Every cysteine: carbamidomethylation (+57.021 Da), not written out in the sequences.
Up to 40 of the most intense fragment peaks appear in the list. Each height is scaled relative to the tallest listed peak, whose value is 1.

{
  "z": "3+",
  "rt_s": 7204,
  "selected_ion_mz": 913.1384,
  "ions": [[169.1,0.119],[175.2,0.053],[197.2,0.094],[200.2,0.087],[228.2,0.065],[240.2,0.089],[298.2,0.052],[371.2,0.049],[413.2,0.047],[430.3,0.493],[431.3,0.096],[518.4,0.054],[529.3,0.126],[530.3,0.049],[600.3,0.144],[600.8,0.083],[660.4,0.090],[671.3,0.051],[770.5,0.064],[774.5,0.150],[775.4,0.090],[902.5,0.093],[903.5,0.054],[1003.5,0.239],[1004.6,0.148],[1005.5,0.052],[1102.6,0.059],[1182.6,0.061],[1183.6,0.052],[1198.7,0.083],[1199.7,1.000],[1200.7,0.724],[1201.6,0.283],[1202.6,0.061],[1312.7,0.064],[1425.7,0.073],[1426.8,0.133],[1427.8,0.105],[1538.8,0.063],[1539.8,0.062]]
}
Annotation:
ion	m/z
y1	175.2
y4	430.3
y5	529.3
y6	660.4
y7	774.5
y8	902.5
y9	1003.5
y10	1102.6
y11	1199.7
y12	1312.7
y13	1426.8
b3	371.2
b4	518.4
b10	1198.7
b12	1425.7
b13	1538.8
y2-H2O	228.2
y4-NH3	413.2
y11-NH3	1182.6
b2-H2O	240.2
y4 iso1	431.3
y5 iso1	530.3
y8 iso1	903.5
y9 iso1	1004.6
y11-NH3 iso1	1183.6
y11 iso1	1200.7
y13 iso1	1427.8
Best candidate: EKLFSSTYQNINIPVTQNMVPSAR (confident)
Modifications: none; Chemical formula: C120H193N33O38S; Precursor error: +1.0 ppm; Bond coverage: 14 of 23; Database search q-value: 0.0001; Measured neutral mass: 2736.393 Da; Order not fixed by the main ion series: E1-L3, S5-N10, P21-A23

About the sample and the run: The sample was prepared from Mus musculus. Protein digestion was performed with trypsin. Fragment m/z values are accurate only to about 0.5.